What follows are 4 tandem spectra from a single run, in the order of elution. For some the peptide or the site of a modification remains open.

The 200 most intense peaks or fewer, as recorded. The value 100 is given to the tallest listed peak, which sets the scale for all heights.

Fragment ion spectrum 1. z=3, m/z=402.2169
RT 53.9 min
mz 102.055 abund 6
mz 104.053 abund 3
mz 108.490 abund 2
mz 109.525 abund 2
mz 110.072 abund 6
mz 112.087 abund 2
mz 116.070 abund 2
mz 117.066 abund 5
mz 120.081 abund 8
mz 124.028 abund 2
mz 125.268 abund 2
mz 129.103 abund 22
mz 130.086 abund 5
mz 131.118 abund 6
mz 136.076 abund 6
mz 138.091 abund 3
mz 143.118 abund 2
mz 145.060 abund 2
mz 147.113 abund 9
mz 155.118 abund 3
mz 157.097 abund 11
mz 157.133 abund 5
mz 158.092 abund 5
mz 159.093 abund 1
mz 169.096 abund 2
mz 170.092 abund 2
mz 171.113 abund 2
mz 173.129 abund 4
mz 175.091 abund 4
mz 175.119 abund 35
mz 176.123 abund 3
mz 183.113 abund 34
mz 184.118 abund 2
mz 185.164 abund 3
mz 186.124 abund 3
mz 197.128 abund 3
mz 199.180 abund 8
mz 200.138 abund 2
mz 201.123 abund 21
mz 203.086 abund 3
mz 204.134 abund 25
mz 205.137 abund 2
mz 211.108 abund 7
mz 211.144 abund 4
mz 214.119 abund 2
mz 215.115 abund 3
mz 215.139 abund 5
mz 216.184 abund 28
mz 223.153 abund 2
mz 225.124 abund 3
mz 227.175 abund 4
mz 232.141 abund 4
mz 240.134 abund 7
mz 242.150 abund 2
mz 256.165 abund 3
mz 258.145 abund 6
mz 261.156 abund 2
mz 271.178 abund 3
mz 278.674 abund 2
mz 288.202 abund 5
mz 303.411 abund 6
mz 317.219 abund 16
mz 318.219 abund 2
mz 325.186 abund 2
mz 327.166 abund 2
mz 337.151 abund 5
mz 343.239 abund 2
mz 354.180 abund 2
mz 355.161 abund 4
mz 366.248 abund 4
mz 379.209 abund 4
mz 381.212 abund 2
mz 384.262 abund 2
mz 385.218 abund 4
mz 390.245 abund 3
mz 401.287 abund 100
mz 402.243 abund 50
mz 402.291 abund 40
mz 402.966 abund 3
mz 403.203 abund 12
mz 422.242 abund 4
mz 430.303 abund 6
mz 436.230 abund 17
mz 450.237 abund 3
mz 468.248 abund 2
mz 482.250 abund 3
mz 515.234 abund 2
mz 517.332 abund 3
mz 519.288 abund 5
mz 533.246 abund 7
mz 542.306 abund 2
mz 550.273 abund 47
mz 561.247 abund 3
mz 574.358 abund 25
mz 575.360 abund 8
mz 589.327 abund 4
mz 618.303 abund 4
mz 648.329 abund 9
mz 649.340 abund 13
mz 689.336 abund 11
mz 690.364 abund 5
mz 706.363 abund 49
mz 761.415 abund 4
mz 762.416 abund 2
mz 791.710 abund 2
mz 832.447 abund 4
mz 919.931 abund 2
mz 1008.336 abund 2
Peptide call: LQMAIEESKR (0.90)
Chemical formula: C50H89N15O17S; Bond coverage: 7 of 9; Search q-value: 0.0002; Protein's organism: Homo sapiens; Neutral mass: 1203.629 Da; Order taken from the database: L1-Q2, S8-K9
What each peak is: 175.119 -> y1 | 390.245 -> y3 | 519.288 -> y4 | 648.329 -> y5 | 761.415 -> y6 | 381.212 -> y6²⁺ | 832.447 -> y7 | 482.250 -> y8²⁺ | 242.150 -> b2 | 158.092 -> y1-NH3 | 225.124 -> b2-NH3 | 102.055 -> imm. E | 104.053 -> imm. M | 112.087 -> imm. R-NH3 | 176.123 -> y1 M+1 | 762.416 -> y6 M+1

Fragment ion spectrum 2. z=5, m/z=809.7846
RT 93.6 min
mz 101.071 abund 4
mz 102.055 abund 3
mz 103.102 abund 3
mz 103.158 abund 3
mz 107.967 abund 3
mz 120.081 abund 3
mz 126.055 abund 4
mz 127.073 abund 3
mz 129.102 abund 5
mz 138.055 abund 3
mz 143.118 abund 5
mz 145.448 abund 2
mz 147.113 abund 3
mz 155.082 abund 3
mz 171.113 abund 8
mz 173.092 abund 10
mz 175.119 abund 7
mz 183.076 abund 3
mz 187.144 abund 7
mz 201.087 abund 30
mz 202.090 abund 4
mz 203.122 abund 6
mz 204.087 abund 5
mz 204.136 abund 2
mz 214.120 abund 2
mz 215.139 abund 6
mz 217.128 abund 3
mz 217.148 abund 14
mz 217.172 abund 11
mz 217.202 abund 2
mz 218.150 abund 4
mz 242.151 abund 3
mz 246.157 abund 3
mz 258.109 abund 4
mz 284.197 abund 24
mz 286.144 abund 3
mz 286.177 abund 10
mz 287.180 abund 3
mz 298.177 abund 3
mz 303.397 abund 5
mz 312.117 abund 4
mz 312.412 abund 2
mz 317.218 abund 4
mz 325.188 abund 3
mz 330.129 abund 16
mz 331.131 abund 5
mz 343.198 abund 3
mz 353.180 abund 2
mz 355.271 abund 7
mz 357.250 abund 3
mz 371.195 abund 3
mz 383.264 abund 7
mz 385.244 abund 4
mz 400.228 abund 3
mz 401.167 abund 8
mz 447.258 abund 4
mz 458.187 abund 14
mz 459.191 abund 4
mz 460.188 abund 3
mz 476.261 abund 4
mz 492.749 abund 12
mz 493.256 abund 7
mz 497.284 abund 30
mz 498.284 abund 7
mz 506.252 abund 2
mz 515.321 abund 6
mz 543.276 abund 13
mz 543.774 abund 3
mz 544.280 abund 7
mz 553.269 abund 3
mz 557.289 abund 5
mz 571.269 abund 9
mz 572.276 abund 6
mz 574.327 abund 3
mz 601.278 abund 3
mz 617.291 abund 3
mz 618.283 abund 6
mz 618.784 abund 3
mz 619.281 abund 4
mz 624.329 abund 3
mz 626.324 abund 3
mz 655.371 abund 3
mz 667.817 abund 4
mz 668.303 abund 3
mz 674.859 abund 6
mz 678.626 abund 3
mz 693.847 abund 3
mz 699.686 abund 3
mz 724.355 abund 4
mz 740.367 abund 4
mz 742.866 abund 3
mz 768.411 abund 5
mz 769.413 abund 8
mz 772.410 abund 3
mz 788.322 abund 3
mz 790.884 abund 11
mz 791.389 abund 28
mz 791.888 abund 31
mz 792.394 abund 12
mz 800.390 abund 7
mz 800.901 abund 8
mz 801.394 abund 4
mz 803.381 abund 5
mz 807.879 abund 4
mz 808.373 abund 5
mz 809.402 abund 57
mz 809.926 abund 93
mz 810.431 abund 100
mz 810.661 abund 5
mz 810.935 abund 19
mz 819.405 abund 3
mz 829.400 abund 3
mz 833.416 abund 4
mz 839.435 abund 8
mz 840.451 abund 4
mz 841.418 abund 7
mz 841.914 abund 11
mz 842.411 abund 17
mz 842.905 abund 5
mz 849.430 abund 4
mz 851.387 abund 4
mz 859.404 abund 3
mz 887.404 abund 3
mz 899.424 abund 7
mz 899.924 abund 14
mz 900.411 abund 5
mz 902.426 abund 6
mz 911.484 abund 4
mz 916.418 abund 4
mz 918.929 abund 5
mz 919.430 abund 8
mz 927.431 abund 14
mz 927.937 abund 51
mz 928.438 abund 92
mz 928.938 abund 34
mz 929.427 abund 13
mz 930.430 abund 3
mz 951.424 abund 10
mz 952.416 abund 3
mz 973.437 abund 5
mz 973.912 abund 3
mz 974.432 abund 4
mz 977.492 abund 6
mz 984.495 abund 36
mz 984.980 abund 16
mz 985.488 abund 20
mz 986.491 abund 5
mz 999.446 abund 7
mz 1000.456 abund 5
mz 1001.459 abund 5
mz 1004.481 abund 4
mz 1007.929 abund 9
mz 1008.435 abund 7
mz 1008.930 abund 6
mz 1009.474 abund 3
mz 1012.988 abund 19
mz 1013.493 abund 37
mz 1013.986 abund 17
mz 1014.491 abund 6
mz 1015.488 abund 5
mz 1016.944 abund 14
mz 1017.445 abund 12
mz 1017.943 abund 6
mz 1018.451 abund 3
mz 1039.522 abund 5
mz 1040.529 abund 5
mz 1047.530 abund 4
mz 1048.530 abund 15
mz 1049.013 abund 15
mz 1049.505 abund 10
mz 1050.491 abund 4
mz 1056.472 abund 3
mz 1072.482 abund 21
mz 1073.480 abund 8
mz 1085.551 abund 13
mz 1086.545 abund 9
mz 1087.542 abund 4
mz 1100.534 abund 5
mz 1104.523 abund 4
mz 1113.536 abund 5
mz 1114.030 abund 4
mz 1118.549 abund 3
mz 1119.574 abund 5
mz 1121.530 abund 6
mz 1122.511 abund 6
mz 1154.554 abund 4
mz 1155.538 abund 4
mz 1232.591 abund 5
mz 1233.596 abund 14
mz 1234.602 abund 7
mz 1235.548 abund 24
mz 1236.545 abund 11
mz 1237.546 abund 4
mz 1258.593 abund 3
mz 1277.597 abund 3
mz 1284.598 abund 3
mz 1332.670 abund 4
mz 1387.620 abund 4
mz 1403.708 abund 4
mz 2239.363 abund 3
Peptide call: KHEEVSQFKEEGDASEDSPLSSASSQAVTPDEQPTLGK (0.60) or none of these (0.40)
Neutral mass: 4043.887 Da
What each peak is: 147.113 -> y1 | 204.136 -> y2 | 317.218 -> y3 | 515.321 -> y5 | 772.410 -> y7 | 984.495 -> y9 | 492.749 -> y9²⁺ | 1085.551 -> y10 | 543.276 -> y10²⁺ | 557.289 -> b9²⁺ | 807.879 -> b14²⁺ | 851.387 -> b15²⁺ | 973.437 -> b17²⁺ | 1016.944 -> b18²⁺ | 129.102 -> y1-H2O | 849.430 -> y17-H2O²⁺ | 1007.929 -> b18-H2O²⁺ | 1056.472 -> b19-H2O²⁺ | 1235.548 -> b23-H2O²⁺ | 101.071 -> imm. Q | 102.055 -> imm. E | 120.081 -> imm. F | 493.256 -> y9²⁺ M+1 | 543.774 -> y10²⁺ M+1 | 808.373 -> b14²⁺ M+1 | 1008.435 -> b18-H2O²⁺ M+1 | 1008.930 -> b18-H2O²⁺ M+2 | 1017.445 -> b18²⁺ M+1 | 1017.943 -> b18²⁺ M+2 | 1018.451 -> b18²⁺ M+3 | 1086.545 -> y10 M+1 | 1087.542 -> y10 M+2
Further peaks fit a co-eluting peptide: AEEAGIGDTPSLEDEAAGHVTQAR, charge 3, m/z 808.72; its peaks: 175.119 -> y1 | 201.087 -> b2 | 246.157 -> y2 | 330.129 -> b3 | 401.167 -> b4 | 458.187 -> b5 | 571.269 -> b6 | 574.327 -> y5 | 768.411 -> y7 | 1039.522 -> y10 | 1154.554 -> y11

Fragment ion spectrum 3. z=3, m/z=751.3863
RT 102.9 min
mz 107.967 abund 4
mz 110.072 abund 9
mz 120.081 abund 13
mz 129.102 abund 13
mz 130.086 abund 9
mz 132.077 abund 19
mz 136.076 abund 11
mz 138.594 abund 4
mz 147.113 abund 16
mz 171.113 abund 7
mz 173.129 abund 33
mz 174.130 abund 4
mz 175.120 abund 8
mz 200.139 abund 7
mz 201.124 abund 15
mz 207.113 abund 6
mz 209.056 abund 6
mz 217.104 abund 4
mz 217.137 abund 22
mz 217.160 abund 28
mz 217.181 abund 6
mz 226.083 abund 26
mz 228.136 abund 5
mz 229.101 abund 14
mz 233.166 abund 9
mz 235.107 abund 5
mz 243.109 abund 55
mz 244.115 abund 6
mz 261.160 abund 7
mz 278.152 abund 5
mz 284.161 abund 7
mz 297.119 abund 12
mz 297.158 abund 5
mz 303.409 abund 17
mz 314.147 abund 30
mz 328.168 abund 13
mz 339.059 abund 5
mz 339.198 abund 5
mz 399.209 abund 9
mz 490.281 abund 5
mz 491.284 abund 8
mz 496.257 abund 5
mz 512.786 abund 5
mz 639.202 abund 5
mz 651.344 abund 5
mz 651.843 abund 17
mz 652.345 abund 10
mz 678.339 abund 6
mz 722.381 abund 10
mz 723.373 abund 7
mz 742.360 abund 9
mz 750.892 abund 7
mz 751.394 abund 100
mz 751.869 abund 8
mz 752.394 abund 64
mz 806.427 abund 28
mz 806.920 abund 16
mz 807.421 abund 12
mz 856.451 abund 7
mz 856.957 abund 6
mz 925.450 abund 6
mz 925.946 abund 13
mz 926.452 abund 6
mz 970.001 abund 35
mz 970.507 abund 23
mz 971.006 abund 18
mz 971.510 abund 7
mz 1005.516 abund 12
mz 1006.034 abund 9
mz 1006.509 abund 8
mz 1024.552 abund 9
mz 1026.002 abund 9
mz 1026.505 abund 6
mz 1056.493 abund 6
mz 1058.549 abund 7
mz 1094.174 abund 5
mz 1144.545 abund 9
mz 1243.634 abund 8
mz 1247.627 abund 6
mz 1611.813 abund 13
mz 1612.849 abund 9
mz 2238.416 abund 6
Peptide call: NQAPMVPAPVKDEGPMVSASVK (0.90)
Chemical formula: C97H162N26O31S2; Bond coverage: 7 of 21; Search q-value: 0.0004; Protein's organism: Homo sapiens; Neutral mass: 2251.137 Da; Order taken from the database: N1-Q2, P4-V6, P7-A8, P9-V10, K11-V17, S18-V21
What each peak is: 147.113 -> y1 | 491.284 -> y5 | 1247.627 -> y12 | 722.381 -> y14²⁺ | 806.427 -> y16²⁺ | 970.001 -> y19²⁺ | 243.109 -> b2 | 314.147 -> b3 | 1005.516 -> b10 | 129.102 -> y1-H2O | 130.086 -> y1-NH3 | 226.083 -> b2-NH3 | 297.119 -> b3-NH3 | 297.158 -> internal QAP | 328.168 -> internal PMV | 399.209 -> internal APMV | 496.257 -> internal PMVPA | 244.115 -> b2 M+1 | 970.507 -> y19²⁺ M+1 | 971.006 -> y19²⁺ M+2 | 971.510 -> y19²⁺ M+3

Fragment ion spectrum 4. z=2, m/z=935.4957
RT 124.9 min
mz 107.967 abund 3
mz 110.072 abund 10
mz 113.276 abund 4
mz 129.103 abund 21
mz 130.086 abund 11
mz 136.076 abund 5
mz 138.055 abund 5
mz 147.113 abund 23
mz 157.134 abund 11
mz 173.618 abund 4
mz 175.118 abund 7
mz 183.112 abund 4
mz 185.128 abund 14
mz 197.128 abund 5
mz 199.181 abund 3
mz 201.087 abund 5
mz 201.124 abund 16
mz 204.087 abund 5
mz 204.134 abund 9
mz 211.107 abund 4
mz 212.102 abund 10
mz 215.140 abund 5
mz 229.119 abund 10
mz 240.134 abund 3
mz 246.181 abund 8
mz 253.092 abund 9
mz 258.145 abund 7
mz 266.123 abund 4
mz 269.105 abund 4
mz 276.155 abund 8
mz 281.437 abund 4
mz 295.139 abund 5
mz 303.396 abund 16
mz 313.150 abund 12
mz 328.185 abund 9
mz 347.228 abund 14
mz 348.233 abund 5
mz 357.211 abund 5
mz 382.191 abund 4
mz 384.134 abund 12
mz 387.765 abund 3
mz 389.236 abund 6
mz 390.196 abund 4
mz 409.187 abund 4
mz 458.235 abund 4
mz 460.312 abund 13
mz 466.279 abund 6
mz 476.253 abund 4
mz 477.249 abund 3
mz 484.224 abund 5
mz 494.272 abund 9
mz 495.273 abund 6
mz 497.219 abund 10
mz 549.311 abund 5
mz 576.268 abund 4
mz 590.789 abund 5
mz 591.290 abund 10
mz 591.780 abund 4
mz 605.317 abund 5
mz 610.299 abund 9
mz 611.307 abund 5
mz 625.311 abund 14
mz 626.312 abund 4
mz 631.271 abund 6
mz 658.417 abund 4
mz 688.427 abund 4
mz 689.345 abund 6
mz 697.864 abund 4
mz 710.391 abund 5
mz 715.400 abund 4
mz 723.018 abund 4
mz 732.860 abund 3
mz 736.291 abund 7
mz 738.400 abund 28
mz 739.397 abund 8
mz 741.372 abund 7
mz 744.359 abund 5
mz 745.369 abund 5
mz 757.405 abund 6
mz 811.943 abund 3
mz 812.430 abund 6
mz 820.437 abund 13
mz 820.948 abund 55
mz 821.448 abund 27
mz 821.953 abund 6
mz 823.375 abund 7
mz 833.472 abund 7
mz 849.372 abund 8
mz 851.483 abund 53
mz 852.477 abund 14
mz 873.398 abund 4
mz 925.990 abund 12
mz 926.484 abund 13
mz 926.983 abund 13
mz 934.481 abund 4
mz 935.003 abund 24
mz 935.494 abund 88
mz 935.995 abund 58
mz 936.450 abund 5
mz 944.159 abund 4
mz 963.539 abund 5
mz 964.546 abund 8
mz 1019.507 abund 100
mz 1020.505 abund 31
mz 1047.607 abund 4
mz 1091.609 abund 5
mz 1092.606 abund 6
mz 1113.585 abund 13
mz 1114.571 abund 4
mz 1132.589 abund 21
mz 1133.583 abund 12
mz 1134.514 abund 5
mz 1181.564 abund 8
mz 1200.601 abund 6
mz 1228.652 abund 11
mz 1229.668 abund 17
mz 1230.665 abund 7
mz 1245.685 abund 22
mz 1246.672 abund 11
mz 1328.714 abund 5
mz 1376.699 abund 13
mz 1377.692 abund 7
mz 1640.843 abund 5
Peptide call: LKDHMLIPVSMSELEK (0.99)
Chemical formula: C82H140N20O25S2; Bond coverage: 10 of 15; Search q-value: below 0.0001; Protein's organism: Homo sapiens; Neutral mass: 1868.977 Da; Order taken from the database: L1-D3, P8-V9, S10-M11, S12-E13
What each peak is: 147.113 -> y1 | 276.155 -> y2 | 389.236 -> y3 | 605.317 -> y5 | 823.375 -> y7 | 1019.507 -> y9 | 1132.589 -> y10 | 1245.685 -> y11 | 1376.699 -> y12 | 757.405 -> y13²⁺ | 357.211 -> b3 | 494.272 -> b4 | 625.311 -> b5 | 738.400 -> b6 | 851.483 -> b7 | 1047.607 -> b9 | 741.372 -> b13²⁺ | 129.103 -> y1-H2O | 130.086 -> y1-NH3 | 258.145 -> y2-H2O | 1114.571 -> y10-H2O | 1228.652 -> y11-NH3 | 476.253 -> b4-H2O | 477.249 -> b4-NH3 | 833.472 -> b7-H2O | 732.860 -> b13-NH3²⁺ | 466.279 -> a4 | 935.494 -> precursor²⁺ | 382.191 -> internal HML | 384.134 -> internal DHM | 495.273 -> internal HMLI | 497.219 -> internal DHML | 631.271 -> internal PVSMSE | 110.072 -> imm. H | 626.312 -> b5 M+1 | 739.397 -> b6 M+1 | 935.995 -> precursor²⁺ M+1 | 1020.505 -> y9 M+1 | 1133.583 -> y10 M+1 | 1377.692 -> y12 M+1

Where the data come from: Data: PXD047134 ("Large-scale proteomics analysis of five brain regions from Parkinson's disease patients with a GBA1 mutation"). This sample is of Homo sapiens origin. Conditions of this sample: material: brain tissue; clinical group: idiopathic Parkinson's disease. The sample was digested using trypsin. The instrument in this experiment was Q Exactive HF; ions were fragmented by HCD.